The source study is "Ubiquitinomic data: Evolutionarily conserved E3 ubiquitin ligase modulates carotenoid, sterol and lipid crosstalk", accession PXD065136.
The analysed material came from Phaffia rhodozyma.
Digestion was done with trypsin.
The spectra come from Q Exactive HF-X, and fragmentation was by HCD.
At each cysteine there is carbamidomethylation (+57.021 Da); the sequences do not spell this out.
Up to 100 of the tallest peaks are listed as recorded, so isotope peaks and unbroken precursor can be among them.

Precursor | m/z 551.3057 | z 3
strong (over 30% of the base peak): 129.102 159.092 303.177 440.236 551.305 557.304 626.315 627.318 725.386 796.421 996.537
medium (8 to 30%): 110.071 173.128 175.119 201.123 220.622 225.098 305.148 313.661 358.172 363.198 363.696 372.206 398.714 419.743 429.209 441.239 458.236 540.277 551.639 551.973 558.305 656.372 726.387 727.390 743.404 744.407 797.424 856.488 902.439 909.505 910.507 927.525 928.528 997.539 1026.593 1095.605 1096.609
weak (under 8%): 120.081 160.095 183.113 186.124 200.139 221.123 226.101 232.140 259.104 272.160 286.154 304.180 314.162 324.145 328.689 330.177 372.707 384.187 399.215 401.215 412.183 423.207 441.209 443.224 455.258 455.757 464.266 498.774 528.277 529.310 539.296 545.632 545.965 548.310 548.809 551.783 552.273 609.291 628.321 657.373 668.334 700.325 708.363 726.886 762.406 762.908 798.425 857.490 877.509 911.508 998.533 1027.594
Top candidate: KAGSNVVSLAVWHGAR
Est. probability: 0.99
Alternative assignments: none close
Elemental formula: C73H118N24O20 | Monoisotopic mass: 1650.8954 Da | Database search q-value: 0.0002 | Protein: Alpha-1,3-glucosyltransferase (A0A0F7SYB2) | Protein positions: 668-683 | Protein's organism: Phaffia rhodozyma | Observed mass: 1650.895 Da
Ions assigned: 175.119: y1 | 303.177: y3 | 440.236: y4 | 220.622: y4^2+ | 626.315: y5 | 313.661: y5^2+ | 725.386: y6 | 363.198: y6^2+ | 796.421: y7 | 398.714: y7^2+ | 909.505: y8 | 455.258: y8^2+ | 996.537: y9 | 498.774: y9^2+ | 1095.605: y10 | 548.310: y10^2+ | 762.406: y15^2+ | 200.139: b2 | 458.236: b5 | 557.304: b6 | 656.372: b7 | 328.689: b7^2+ | 743.404: b8 | 372.206: b8^2+ | 856.488: b9 | 927.525: b10 | 464.266: b10^2+ | 1026.593: b11 | 286.154: y3-NH3 | 423.207: y4-NH3 | 609.291: y5-NH3 | 305.148: y5-NH3^2+ | 708.363: y6-NH3 | 183.113: b2-NH3 | 120.081: b3-H2O^2+ | 441.209: b5-NH3 | 539.296: b6-H2O | 540.277: b6-NH3 | 419.743: b9-H2O^2+ | 529.310: a6 | 545.632: precursor-NH3^3+ | 551.305: precursor^3+ | 173.128: internal SL-CO | 201.123: internal SL | 259.104: internal GSN | 272.160: internal SLA | 324.145: internal WH | 358.172: internal GSNV | 110.071: imm(H) | 159.092: imm(W) | 160.095: imm(W) iso1 | 221.123: y4^2+ iso1 | 304.180: y3 iso1 | 314.162: y5^2+ iso1 | 363.696: y6^2+ iso1 | 372.707: b8^2+ iso1 | 399.215: y7^2+ iso1 | 441.239: y4 iso1 | 455.757: y8^2+ iso1 | 545.965: precursor-NH3^3+ iso1 | 548.809: y10^2+ iso1 | 551.639: precursor^3+ iso1 | 551.973: precursor^3+ iso2 | 558.305: b6 iso1 | 627.318: y5 iso1 | 628.321: y5 iso2 | 657.373: b7 iso1 | 726.387: y6 iso1 | 727.390: y6 iso2 | 744.407: b8 iso1 | 762.908: y15^2+ iso1 | 797.424: y7 iso1 | 798.425: y7 iso2 | 857.490: b9 iso1 | 910.507: y8 iso1 | 911.508: y8 iso2 | 928.528: b10 iso1 | 997.539: y9 iso1 | 1027.594: b11 iso1 | 1096.609: y10 iso1